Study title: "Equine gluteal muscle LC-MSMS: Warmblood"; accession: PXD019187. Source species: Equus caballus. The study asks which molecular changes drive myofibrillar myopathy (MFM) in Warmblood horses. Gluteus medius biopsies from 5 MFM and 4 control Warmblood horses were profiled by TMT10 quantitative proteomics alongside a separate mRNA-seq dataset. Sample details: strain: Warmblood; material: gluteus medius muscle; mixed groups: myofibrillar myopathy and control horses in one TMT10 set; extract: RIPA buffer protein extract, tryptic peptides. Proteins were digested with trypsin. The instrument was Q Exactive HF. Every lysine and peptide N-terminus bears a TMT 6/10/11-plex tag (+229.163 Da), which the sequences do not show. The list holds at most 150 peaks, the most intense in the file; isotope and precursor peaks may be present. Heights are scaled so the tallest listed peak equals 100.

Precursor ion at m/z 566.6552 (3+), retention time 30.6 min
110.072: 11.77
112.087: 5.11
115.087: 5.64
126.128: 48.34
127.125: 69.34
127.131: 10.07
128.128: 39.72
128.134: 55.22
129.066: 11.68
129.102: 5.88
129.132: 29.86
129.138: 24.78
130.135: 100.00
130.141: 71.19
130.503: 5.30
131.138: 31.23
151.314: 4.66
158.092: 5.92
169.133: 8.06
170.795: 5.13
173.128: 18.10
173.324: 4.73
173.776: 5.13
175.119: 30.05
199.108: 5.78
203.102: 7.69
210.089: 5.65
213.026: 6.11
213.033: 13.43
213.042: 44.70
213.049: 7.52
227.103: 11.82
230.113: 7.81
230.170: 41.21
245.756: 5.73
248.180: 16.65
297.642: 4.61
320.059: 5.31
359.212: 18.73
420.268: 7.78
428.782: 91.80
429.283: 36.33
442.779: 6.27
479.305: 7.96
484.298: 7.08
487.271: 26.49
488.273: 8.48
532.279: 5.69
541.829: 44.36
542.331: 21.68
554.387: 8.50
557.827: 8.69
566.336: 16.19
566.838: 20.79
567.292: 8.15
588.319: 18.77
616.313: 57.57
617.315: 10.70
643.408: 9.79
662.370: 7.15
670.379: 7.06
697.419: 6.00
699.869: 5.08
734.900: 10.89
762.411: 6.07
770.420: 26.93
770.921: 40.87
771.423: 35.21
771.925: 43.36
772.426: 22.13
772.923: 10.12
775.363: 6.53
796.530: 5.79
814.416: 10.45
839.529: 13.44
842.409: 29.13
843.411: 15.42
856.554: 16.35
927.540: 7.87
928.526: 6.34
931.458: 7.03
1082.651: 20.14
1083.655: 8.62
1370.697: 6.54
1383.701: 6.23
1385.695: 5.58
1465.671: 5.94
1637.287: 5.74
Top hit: EQEPEPVKQR (prob. 0.99)
Molecular formula: C68[13C]8H126N18[15N]2O23
Theoretical neutral mass: 1696.9514 Da
Mass error: -4.5 ppm
Intensity explained: 66%
Bond coverage: 5 of 9
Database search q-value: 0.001
Source protein: Protein phosphatase 1 regulatory subunit 3A (PPP1R3A, A0A5F5Q4B8)
Position in protein: 237-246
Protein's organism: Equus caballus
Interpreted peaks: {"175.119": "y1", "856.554": "y5", "428.782": "y5++", "1082.651": "y7", "541.829": "y7++", "670.379": "y9++", "359.212": "b1", "487.271": "b2", "616.313": "b3", "842.409": "b5", "158.092": "y1-NH3", "643.408": "y3-NH3", "839.529": "y5-NH3", "420.268": "y5-NH3++", "484.298": "y6-H2O++", "588.319": "a3", "814.416": "a5", "199.108": "int. EP-CO", "227.103": "int. EP", "554.387": "int. PVK", "112.087": "imm R-NH3", "230.170": "cleaved tag", "126.128": "tag reporter", "127.125": "tag reporter", "127.131": "tag reporter", "128.128": "tag reporter", "128.134": "tag reporter", "129.132": "tag reporter", "129.138": "tag reporter", "130.135": "tag reporter", "130.141": "tag reporter", "131.138": "tag reporter", "429.283": "y5++ M+1", "488.273": "b2 M+1", "542.331": "y7++ M+1", "617.315": "b3 M+1", "843.411": "b5 M+1", "1083.655": "y7 M+1"}